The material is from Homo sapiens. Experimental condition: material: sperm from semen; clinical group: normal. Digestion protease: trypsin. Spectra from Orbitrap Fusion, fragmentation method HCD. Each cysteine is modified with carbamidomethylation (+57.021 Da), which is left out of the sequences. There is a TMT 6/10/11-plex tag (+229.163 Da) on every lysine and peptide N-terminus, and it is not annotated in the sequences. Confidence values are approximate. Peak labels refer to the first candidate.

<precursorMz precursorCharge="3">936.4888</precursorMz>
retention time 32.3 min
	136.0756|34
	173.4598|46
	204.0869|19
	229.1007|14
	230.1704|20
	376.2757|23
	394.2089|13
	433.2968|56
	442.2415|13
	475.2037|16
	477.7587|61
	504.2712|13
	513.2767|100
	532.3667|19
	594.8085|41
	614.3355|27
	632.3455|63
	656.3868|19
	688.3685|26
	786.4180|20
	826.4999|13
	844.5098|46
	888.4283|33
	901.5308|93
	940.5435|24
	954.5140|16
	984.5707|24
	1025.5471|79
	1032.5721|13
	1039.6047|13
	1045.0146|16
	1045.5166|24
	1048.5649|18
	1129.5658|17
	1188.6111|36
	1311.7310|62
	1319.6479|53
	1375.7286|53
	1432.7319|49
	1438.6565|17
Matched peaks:
m/z 376.2757: y(1)
m/z 433.2968: y(2)
m/z 532.3667: y(3)
m/z 844.5098: y(6)
m/z 901.5308: y(7)
m/z 1048.5649: y(8)
m/z 1375.7286: y(11)
m/z 688.3685: y(11)^2+
m/z 632.3455: b(4)
m/z 786.4180: b(6)
m/z 954.5140: b(8)
m/z 1025.5471: b(9)
m/z 1188.6111: b(10)
m/z 1319.6479: b(11)
m/z 1432.7319: b(12)
m/z 826.4999: y(6)-H2O
m/z 984.5707: y(8)-CH4SO
m/z 1311.7310: y(11)-CH4SO
m/z 614.3355: b(4)-H2O
m/z 229.1007: int(PM)
m/z 394.2089: int(PGPAA)
m/z 475.2037: int(PMVM(ox))
m/z 136.0756: imm. Y
m/z 230.1704: intact tag
Call: VDSTPGPAAYMLPMVM(ox)GPNTVGK (toss-up) / VDSTPGPAAYMLPM(ox)VMGPNTVGK (long shot)
The site of the modification is ambiguous.
Protein's organism: Homo sapiens
Neutral mass: 2806.445 Da